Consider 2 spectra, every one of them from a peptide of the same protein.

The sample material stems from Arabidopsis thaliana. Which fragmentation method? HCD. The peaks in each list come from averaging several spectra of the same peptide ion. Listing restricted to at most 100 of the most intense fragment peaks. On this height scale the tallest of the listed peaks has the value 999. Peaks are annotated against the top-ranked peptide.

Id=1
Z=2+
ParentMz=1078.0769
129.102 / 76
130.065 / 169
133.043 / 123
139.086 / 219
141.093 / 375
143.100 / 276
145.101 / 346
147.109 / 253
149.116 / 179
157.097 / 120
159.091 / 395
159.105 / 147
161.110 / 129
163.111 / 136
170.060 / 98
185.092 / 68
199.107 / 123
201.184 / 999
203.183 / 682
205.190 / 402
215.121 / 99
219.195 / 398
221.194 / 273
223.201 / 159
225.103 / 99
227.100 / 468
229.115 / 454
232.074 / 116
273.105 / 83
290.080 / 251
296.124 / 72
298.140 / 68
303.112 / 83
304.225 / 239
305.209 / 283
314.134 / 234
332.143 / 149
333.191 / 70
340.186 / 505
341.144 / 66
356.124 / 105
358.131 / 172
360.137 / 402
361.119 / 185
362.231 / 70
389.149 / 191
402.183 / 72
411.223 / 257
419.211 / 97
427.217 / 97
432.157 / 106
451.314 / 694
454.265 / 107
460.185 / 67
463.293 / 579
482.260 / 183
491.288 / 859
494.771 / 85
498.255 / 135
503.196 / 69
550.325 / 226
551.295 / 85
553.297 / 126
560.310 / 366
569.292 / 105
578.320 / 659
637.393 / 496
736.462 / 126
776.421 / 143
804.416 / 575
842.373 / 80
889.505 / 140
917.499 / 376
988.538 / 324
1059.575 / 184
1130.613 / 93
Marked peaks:
mz,ion
451.314,y1+ +K[+304.2054]
637.393,y2+ +W
736.462,y3+ +V
491.288,b1+ +[+304.2054]-W
578.320,b2+ +S
804.416,b4+ +PE
917.499,b5+ +L
988.538,b6+ +A
1059.575,b7+ +A
1130.613,b8+ +A
560.310,b2-H2O+
463.293,a1+
550.325,a2+
776.421,a4+
889.505,a5+
296.124,internal SPE-H2O
303.112,internal AAC[+57.0215]
314.134,internal SPE
340.186,internal PEL
361.119,internal AC[+57.0215]E
389.149,internal C[+57.0215]EV
411.223,internal PELA
427.217,internal SPEL
432.157,internal AAC[+57.0215]E
460.185,internal AC[+57.0215]EV
482.260,internal PELAA
553.297,internal PELAAA
133.043,Imm-C(cam)
159.091,Imm-W
305.209,cleaved tag
Candidate: [+304.2054]-WSPELAAAC[+57.0215]EVWK[+304.2054] 99%

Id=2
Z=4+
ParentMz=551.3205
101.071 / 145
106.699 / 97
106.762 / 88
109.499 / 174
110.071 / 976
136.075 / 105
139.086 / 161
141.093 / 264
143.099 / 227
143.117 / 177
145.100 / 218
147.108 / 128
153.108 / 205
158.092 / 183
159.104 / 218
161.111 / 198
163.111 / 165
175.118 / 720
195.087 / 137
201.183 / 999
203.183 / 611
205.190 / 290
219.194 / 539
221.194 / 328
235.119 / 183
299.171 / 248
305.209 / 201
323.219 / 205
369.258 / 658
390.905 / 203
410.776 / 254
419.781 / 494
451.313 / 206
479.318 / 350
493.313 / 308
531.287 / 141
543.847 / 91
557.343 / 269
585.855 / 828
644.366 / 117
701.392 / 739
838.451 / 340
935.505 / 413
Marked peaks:
mz,ion
175.118,y1+ +R
531.287,y4+ +QVE
644.366,y5+ +I
701.392,y6+ +G
838.451,y7+ +H
935.505,y8+ +P
369.258,b1++ +[+304.2054]-K[+304.2054]
419.781,b2++ +T
493.313,b3++ +F
557.343,b4++ +Q
585.855,b5++ +G
158.092,y1-NH3+
410.776,b2-H2O++
195.087,internal HG
235.119,internal PH
299.171,internal GIQ
101.071,Imm-Q
110.071,Imm-H
305.209,cleaved tag
Candidate: [+304.2054]-K[+304.2054]TFQGPPHGIQVER 99%

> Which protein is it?
Ribulose bisphosphate carboxylase large chain (rbcL, O03042).

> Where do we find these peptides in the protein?
KTFQGPPHGIQVER (146-159), WSPELAAACEVWK (451-463).

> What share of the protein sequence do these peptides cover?
Out of 479 residues, 27; that is 6%.